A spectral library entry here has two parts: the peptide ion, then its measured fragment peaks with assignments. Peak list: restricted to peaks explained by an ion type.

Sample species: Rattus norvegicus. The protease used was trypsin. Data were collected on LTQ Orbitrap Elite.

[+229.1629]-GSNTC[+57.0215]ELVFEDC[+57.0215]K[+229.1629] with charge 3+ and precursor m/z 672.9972
102.055	169	imm. E
120.081	379	imm. F
133.043	166	imm. C(cam)
230.170	884	intact tag
249.124	80	internal FE-CO
277.118	70	internal FE
290.081	80	internal C[+57.0215]E
376.276	443	y1
488.266	132	b3
536.306	452	y2
561.320	51	a4
571.304	69	b4-H2O
589.314	345	b4
651.333	437	y3
721.349	87	a5
749.345	160	b5
762.364	96	y4-H2O
780.376	321	y4
850.392	199	a6
878.388	999	b6
927.444	475	y5
963.478	93	a7
991.472	377	b7
1026.515	96	y6
1090.544	124	b8
Certainty: confident

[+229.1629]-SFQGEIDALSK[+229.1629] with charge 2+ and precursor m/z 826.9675
230.170	999	intact tag
317.202	127	b1
376.276	315	y1
436.277	90	a2
463.306	325	y2
464.275	152	b2
592.334	118	b3
647.429	343	y4
750.407	140	a5
778.402	163	b5
818.465	122	p-NH3++
1006.520	264	b7
1077.562	133	b8
1190.625	573	b9
Certainty: confident

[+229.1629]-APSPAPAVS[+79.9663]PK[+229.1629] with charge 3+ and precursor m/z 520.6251
141.102	319	internal PA-CO
169.097	473	internal PA
230.170	715	intact tag
237.168	204	y2++
266.150	51	internal PAP
268.165	49	internal PAV
271.679	101	y3-H3PO4++
273.213	140	a1
301.207	448	b1
321.213	197	y4-H3PO4++
337.188	145	internal PAPA
353.183	49	internal PSPA
376.275	498	y1
405.258	232	y6-H3PO4++
457.300	76	a3
467.282	305	b3-H2O
473.329	997	y2
485.293	818	b3
542.350	382	y3-H3PO4
625.388	409	a5
641.419	345	y4-H3PO4
653.382	999	b5
712.456	287	y5-H3PO4
809.508	289	y6-H3PO4
821.472	176	b7
Certainty: confident

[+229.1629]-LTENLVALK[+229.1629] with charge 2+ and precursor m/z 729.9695
102.055	51	imm. E
230.170	999	intact tag
315.260	194	a1
343.255	284	b1
376.276	340	y1
444.304	98	b2
489.360	145	y2
545.353	46	a3
560.395	226	y3
573.344	122	b3
659.467	142	y4
687.388	212	b4
772.557	45	y5
800.471	178	b5
886.604	70	y6
899.539	211	b6
970.579	189	b7
1116.686	120	y8
Certainty: confident

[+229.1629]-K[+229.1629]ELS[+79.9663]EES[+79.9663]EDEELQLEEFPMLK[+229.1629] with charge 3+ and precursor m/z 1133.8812
101.071	37	imm. Q
120.081	47	imm. F
230.170	242	intact tag
242.150	65	internal LQ
259.093	47	internal EE
358.738	49	b2++
359.230	56	y4++
376.276	341	y1
415.283	42	b3++
449.791	83	b4-H3PO4++
489.360	205	y2
514.313	54	b5-H3PO4++
578.838	38	b6-H3PO4++
587.426	55	b1
620.401	94	y3
627.826	38	b6++
716.474	69	b2
717.453	999	y4
784.369	121	b9-H3PO4++
829.553	85	b3
848.895	65	b10-H3PO4++
864.521	283	y5
913.413	241	b11-H3PO4++
969.954	82	b12-H3PO4++
993.565	169	y6
1033.982	69	b13-H3PO4++
1122.607	224	y7
1156.662	52	b6-H3PO4
1235.693	168	y8
Certainty: confident